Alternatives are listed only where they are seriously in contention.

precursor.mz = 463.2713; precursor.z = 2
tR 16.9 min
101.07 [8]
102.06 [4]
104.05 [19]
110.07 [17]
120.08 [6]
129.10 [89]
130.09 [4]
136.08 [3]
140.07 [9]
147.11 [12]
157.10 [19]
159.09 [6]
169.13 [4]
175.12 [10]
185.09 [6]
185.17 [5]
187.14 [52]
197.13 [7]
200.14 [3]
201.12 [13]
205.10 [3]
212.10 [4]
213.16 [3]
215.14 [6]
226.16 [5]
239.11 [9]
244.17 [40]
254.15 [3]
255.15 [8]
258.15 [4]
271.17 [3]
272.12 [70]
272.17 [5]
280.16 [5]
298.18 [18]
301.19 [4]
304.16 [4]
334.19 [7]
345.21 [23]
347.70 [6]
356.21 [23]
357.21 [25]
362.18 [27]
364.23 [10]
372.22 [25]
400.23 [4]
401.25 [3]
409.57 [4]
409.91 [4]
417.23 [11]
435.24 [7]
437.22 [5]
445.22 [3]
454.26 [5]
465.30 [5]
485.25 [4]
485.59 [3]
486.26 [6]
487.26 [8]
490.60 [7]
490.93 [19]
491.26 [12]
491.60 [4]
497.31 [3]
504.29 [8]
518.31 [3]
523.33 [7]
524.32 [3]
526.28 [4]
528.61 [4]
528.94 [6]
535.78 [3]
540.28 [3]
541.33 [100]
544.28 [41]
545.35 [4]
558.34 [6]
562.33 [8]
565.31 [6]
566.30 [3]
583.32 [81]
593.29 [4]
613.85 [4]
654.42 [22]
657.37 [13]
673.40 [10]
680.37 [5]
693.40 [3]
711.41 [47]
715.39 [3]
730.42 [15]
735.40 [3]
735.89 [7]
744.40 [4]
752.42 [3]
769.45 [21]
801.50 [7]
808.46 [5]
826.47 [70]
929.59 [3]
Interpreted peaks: 129.10 = a2 | 130.09 = y1-NH3 | 147.11 = y1 | 157.10 = b2 | 226.16 = y2-H2O | 244.17 = y2 | 271.17 = y5++ | 272.12 = b3 | 280.16 = PVT-H2O internal | 298.18 = PVT internal | 345.21 = y3 | 523.33 = y5-H2O | 541.33 = y5 | 654.42 = y6 | 752.42 = y7-NH3 | 769.45 = y7 | 808.46 = y8-H2O | 826.47 = y8
Possible sequences: {"VGDIPVTPK": "99%"}
Modified residues: none
Elemental formula: C42H72N10O13
Calculated mass: 924.5280 Da
Error: +0.0 ppm
Explained intensity: 40%
Cleavages seen: 7 of 8
Source protein: Cobalt ABC transporter, ATPase subunit (Amuc_1198, B2URD8)
Order not fixed by the main ion series: P5-V6

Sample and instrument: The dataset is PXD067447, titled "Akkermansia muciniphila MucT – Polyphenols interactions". Organism(s): Akkermansia muciniphila ATCC BAA-835. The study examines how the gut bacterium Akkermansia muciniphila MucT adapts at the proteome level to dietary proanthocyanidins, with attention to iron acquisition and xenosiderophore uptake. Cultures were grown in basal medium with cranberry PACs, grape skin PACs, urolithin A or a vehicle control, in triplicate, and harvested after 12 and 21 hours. Recorded for this sample: strain: MucT (ATCC BAA-835); material: cells; medium: basal medium; treatment: vehicle control; time: 21 h. Digestion was done with trypsin. For these measurements the instrument was Orbitrap Exploris 480 and fragmentation was done by HCD.